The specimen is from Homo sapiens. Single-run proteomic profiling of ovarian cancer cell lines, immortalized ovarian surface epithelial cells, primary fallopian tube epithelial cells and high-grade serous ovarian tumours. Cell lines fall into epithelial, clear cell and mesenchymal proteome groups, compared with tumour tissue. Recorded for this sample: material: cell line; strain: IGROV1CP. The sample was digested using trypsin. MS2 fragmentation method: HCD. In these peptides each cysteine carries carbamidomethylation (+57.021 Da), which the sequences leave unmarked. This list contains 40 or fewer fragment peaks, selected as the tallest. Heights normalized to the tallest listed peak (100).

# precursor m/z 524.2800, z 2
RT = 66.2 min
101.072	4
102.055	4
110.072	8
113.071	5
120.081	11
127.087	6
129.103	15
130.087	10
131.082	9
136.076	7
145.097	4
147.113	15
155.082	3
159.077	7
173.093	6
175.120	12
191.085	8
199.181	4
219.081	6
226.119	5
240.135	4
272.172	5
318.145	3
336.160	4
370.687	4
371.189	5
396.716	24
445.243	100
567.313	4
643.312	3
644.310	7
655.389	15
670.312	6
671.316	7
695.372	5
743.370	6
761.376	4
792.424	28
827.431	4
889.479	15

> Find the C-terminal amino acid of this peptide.
Lysine, written K.

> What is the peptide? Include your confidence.
GTPPQFSSVK
Confidence: near certain, 99%

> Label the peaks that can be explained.
101.072 (immonium Q); 120.081 (immonium F); 129.103 (y1-H2O); 130.087 (y1-NH3); 131.082 (a2); 147.113 (y1); 159.077 (b2); 226.119 (internal PQ); 396.716 (y7 2+); 445.243 (y8 2+); 567.313 (y5); 695.372 (y6); 792.424 (y7); 889.479 (y8)

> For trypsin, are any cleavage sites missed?
No site was missed.

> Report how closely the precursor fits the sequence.
m/z calculated: 524.2771. Resulting error: +5.5 ppm.

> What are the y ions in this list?
y1, y5, y6, y7 and y8.

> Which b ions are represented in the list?
b2.